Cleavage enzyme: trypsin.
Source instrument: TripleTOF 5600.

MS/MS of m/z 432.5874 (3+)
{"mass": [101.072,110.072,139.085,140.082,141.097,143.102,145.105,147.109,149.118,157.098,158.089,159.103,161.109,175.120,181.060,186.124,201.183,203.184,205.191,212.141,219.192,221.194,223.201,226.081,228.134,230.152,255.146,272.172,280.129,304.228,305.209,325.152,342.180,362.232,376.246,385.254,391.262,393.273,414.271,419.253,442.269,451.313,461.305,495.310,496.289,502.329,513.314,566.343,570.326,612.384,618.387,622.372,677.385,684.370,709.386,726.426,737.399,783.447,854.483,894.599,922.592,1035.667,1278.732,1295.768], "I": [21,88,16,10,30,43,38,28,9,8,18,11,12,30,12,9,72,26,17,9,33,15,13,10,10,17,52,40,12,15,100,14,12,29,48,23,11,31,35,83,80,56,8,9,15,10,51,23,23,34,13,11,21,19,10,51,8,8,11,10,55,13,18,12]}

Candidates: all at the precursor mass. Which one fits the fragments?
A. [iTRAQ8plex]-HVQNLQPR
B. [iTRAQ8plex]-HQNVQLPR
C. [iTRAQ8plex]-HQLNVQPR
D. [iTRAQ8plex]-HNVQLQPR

B
The b and y ion matches total 6 for A, 11 for B, 6 for C and 6 for D.

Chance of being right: 99%
Assignments:
175.120	y1
272.172	y2
385.254	y3
513.314	y4
612.384	y5
726.426	y6
854.483	y7
442.269	b1
570.326	b2
684.370	b3
783.447	b4
255.146	y2-NH3
496.289	y4-NH3
709.386	y6-NH3
414.271	a1
342.180	internal QNV
101.072	imm. Q
110.072	imm. H